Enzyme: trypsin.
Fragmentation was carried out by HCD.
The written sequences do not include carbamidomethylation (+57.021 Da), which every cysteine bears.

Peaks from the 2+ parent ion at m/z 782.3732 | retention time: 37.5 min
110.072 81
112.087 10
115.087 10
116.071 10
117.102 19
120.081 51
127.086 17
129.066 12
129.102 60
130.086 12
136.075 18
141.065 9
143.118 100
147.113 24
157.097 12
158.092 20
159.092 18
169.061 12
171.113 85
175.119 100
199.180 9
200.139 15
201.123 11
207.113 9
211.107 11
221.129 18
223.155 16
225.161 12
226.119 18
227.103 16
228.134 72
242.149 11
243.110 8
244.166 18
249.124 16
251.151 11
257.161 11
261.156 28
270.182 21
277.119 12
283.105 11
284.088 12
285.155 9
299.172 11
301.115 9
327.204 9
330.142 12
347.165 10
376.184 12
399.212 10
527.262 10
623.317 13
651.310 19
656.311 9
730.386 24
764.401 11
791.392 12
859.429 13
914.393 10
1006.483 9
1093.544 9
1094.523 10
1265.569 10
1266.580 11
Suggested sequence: GLQGDSFEGGGLVGDR, probability 99%
Mods: none | Elemental formula: C65H102N20O25 | Mass error: -0.4 ppm | Share of listed intensity explained: 45% | Bonds covered: 7 of 15 | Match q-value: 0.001 | Neutral mass: 1562.732 Da | Stretches of unproven order: G1-L2, G4-S6, G9-V13, G14-D15
Marked peaks:
112.087	imm(R-NH3)
120.081	imm(F)
143.118	a2
158.092	y1-NH3
171.113	b2
175.119	y1
228.134	int. GGL
270.182	int. GLV
285.155	int. GGGL
299.172	b3
301.115	int. QGD
327.204	int. GGLV
330.142	y3-NH3
347.165	y3
730.386	y8
859.429	y9
1006.483	y10
1265.569	y13
1266.580	y13+i